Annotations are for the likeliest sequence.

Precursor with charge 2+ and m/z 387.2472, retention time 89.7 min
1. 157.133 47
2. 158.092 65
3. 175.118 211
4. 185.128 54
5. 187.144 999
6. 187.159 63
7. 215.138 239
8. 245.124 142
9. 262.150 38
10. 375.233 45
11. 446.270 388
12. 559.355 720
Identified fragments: 175.118 y1+; 262.150 y2+; 375.233 y3+; 446.270 y4+; 559.355 y5+; 215.138 b2+; 158.092 y1-NH3+; 245.124 y2-NH3+; 187.144 a2+; 157.133 LA-CO internal; 185.128 LA internal
What it could be:
- TLLALSR (secure, 98%)
PTMs: none
Bonds covered: 5 of 6
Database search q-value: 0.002
Peptide ends: one end was not made by the enzyme
Stretches of unproven order: T1-L2

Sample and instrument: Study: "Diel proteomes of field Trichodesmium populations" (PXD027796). Field populations of the nitrogen-fixing cyanobacterium Trichodesmium were sampled over a diel cycle in the subtropical Atlantic to follow day-night oscillations of the proteome. Colonies were collected in biological triplicate at several time points, and the study asks how photosynthesis and nitrogen fixation can occur together during the day. The sample: organism: Trichodesmium; material: colonies of mixed morphology; setting: open ocean surface, subtropical Atlantic; extract: SDS protein extract, tryptic digest. Enzyme: trypsin. The instrument was Q Exactive HF.